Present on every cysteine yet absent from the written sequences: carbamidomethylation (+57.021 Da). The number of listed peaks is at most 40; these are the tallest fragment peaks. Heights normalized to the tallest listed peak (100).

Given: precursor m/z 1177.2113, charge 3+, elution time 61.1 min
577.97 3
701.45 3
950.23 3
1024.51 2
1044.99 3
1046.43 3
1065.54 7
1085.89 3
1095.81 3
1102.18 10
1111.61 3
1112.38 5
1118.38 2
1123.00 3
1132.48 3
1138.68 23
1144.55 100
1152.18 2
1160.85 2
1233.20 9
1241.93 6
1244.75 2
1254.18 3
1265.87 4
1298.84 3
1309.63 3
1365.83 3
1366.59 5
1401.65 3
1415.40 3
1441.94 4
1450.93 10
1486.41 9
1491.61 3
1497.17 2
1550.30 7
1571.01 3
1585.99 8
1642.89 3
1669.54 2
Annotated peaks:
701.45: y7
1065.54: b9
1102.18: y29-H3PO4 3+
1144.55: precursor-H3PO4 3+
1233.20: y21 2+
1241.93: y22-H3PO4 2+
1309.63: b22-H3PO4 2+
1366.59: b23-H3PO4 2+
1401.65: b24-H3PO4 2+
1415.40: b23 2+
1450.93: b24 2+
1486.41: y25 2+ or b25 2+
1571.01: y14
1585.99: b27 2+
1642.89: b28 2+
Rank 1: KFGPEFEDDS(ph)EEEQLVKQELEELAAQANVK, good
PTMs: phosphorylation on S10
Chemical formula: C150H234N37O59P
Calculated mass: 3528.6185 Da
Mass error: -1.8 ppm
Bond coverage: 6 of 29
Observed mass: 3528.612 Da

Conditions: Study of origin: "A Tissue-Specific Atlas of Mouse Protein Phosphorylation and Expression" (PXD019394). Sample organism: Mus musculus. The proteins underwent trypsin digestion. For these measurements the instrument was LTQ Orbitrap and fragmentation was done by CID. The fragment scans are low resolution (about ±0.5 m/z).